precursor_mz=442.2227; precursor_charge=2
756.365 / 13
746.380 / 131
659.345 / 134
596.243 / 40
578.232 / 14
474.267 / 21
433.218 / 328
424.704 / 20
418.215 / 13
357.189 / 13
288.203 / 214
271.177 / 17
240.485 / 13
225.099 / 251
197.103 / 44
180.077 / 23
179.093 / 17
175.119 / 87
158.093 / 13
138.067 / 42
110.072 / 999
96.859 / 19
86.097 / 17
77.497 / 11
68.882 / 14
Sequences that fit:
1. HSGQGEIR 99%
PTMs: none; Elemental formula: C35H58N14O13; Theoretical neutral mass: 882.4308 Da; Backbone bonds with an ion: 5 of 7; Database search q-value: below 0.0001; Taxon: Pseudomonas aeruginosa; Neutral mass: 882.431 Da; Order not fixed by the main ion series: G3-Q4, G5-E6
What each peak is:
m/z 175.119: y(1)+
m/z 288.203: y(2)+
m/z 474.267: y(4)+
m/z 659.345: y(6)+
m/z 746.380: y(7)+
m/z 225.099: b(2)+
m/z 596.243: b(6)+
m/z 158.093: y(1)-NH3+
m/z 271.177: y(2)-NH3+
m/z 578.232: b(6)-H2O+
m/z 197.103: a(2)+
m/z 433.218: p-H2O++
m/z 86.097: L/I immonium
m/z 110.072: H immonium

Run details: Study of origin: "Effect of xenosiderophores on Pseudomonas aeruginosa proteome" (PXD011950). The sample was obtained from Pseudomonas aeruginosa PAO1. The sample: strain: PAO1; material: cell lysate; medium: iron-starvation medium. Enzyme: trypsin. Instrument for these spectra: Q Exactive.